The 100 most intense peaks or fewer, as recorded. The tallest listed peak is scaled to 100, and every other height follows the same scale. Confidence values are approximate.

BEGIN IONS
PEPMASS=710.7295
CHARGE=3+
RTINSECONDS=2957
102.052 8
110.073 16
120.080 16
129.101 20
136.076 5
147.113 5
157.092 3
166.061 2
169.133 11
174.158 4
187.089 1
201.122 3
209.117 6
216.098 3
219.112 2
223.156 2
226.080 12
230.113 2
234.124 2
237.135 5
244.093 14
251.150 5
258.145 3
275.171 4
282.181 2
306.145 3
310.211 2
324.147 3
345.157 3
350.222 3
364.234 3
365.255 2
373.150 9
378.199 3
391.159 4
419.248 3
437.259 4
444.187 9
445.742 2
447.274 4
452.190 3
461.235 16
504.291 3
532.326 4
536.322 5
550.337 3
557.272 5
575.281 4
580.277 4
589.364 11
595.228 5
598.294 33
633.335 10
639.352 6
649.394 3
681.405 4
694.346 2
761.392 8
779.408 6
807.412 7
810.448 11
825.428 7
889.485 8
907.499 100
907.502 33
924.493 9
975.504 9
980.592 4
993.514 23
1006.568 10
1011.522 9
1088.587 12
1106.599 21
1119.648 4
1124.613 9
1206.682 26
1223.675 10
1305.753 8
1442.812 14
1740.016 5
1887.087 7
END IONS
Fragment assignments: y1 at 147.113 | y2 at 275.171 | y4 at 461.235 | y5 at 598.294 | y7 at 810.448 | y8 at 907.499 | y9 at 1006.568 | y10 at 1119.648 | y11 at 1206.682 | y12 at 1305.753 | y13 at 1442.812 | y16 at 1740.016 | y17 at 1887.087 | b2 at 244.093 | b3 at 391.159 | b5 at 575.281 | b7 at 825.428 | b8 at 924.493 | b9 at 1011.522 | b10 at 1124.613 | b11 at 1223.675 | y1-H2O at 129.101 | y2-NH3 at 258.145 | y6-NH3 at 694.346 | y8-H2O at 889.485 | y8-NH3²⁺ at 445.742 | b2-H2O at 226.080 | b3-H2O at 373.150 | b4-H2O at 444.187 | b5-H2O at 557.272 | b7-H2O at 807.412 | b9-H2O at 993.514 | b10-H2O at 1106.599 | a2 at 216.098 | internal SL at 201.122 | internal FA at 219.112 | internal IH-CO at 223.156 | internal HV at 237.135 | internal IH at 251.150 | internal LVP at 310.211 | internal IHV at 350.222 | internal LIH at 364.234 | internal PVIH at 447.274 | internal HGEQ at 452.190 | internal PVIHG at 504.291 | internal PVIHGE at 633.335 | imm. H at 110.073 | imm. F at 120.080
Proposed peptides:
#1 ENFALIHVSLVPVIHGEQK | 0.99
Modifications: none
Molecular formula: C98H156N26O27
Monoisotopic mass: 2129.1633 Da
Residues the ladder does not order: E1-N2, A4-L5, V13-I14, G16-E17

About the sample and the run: The protein sample was treated with trypsin for digestion.